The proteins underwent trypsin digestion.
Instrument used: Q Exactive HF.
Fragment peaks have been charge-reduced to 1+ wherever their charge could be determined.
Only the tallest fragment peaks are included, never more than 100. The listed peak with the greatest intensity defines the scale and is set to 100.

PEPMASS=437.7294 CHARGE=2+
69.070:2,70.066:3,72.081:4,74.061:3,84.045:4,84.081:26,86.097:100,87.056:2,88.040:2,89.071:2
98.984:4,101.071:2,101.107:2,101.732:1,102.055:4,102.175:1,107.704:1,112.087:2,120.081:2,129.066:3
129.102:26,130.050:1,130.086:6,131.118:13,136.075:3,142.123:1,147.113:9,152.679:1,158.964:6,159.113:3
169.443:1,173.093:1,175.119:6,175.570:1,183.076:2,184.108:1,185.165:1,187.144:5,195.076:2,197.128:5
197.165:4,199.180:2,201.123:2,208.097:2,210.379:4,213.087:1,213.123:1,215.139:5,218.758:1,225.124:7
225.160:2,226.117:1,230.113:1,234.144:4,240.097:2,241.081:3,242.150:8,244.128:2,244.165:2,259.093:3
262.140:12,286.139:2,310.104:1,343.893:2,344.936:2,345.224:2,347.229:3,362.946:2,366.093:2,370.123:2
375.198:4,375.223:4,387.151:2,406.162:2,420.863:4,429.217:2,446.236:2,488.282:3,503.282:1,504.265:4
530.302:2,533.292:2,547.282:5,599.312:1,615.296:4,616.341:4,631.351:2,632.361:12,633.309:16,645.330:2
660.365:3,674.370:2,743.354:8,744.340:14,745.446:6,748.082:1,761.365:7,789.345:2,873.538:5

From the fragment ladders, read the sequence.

Precursor m/z 437.7294, charge 2+, neutral mass 873.444 Da.

y ladder (C-terminus first), start = water + proton (19.018):
y1 147.113: +128.095 = K
y2 262.140: +115.027 = D
y3 375.223: +113.083 = L/I
y4 504.265: +129.042 = E
y5 633.309: +129.044 = E
y6 761.365: +128.056 = Q
How far from the last y ion to MH+? 113.09 = L/I

The match is LQEEIDK (calculated mass 873.444 Da). The steps do not tell L from I, so the letters chosen there are not shown by the ladders.

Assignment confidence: near certain
Identified fragments: 84.045 [imm. E-H2O], 84.081 [imm. K-NH3], 86.097 [imm. L/I], 88.040 [imm. D], 101.071 [imm. Q], 101.107 [imm. K], 102.055 [imm. E], 129.102 [y1-H2O+], 130.086 [y1-NH3+], 147.113 [y1+], 225.124 [b2-NH3+], 241.081 [internal EE-H2O], 242.150 [b2+], 244.128 [y2-H2O+], 259.093 [internal EE], 262.140 [y2+], 375.223 [y3+], 387.151 [internal QEE], 429.217 [precursor-NH3++], 504.265 [y4+], 615.296 [y5-H2O+], 633.309 [y5+], 743.354 [y6-H2O+], 744.340 [y6-NH3+], 761.365 [y6+]